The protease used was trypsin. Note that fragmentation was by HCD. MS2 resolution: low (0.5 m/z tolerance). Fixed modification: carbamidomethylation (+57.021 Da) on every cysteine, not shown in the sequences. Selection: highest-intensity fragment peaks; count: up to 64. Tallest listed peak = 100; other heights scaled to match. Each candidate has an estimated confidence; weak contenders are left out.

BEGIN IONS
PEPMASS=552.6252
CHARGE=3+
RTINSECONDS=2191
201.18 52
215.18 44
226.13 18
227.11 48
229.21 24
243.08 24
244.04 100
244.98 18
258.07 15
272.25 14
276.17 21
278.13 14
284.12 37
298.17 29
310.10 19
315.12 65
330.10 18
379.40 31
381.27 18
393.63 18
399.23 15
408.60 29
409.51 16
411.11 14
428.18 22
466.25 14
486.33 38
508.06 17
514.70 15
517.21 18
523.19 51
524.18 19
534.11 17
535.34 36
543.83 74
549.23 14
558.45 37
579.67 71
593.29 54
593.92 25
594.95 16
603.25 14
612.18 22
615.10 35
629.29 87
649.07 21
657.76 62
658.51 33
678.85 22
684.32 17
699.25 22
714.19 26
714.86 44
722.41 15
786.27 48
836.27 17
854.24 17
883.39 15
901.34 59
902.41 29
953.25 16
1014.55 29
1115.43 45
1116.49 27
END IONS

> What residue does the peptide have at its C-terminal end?
K = lysine.

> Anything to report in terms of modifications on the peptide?
Negative.

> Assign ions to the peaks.
b2 at 244.04, b3 at 315.12, y9 at 901.34, b10^2 or b5-H2O at 523.19, y8 at 786.27, y11 at 1115.43, y2 at 284.12, y11^2 at 558.45, y12^2 at 615.10, y9 isotope at 902.41, y10 at 1014.55, y11 isotope at 1116.49, y7 at 699.25, y6 at 612.18, b4 at 428.18, y8^2 at 393.63, b2-H2O at 226.13, y10^2 at 508.06, b4-NH3 at 411.11, y5^2 at 278.13

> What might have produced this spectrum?
DQALITLDSSGTGLHK (prob. 99%)